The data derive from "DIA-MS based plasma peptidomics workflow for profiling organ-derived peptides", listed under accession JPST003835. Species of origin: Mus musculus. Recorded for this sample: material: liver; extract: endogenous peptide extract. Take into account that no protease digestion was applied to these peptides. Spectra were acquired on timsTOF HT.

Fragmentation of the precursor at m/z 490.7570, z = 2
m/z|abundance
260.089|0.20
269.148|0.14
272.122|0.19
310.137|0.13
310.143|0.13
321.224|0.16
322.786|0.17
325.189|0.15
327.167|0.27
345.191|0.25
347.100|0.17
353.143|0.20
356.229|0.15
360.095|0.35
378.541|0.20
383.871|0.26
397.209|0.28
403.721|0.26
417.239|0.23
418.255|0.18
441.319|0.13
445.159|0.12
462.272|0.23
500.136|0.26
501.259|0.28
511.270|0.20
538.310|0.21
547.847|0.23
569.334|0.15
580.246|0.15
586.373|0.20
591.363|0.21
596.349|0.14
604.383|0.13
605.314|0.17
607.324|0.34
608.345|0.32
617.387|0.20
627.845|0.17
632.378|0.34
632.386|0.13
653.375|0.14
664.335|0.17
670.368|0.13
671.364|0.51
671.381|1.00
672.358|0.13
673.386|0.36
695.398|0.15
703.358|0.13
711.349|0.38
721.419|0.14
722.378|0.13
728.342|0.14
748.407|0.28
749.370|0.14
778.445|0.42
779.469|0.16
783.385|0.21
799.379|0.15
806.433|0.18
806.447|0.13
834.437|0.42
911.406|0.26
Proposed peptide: SDGIKGLYQ
Conf.: 75%
Other contenders: SDGLKGLYQ (prob. 25%)
These differ only by I and L, which have the same mass.
Precursor neutral mass: 979.499 Da
Annotation for the leading candidate: 260.089 b3, 310.137 y2, 501.259 b5, 608.345 y5, 671.364 b7, 721.419 y6, 778.445 y7, 806.433 a8, 834.437 b8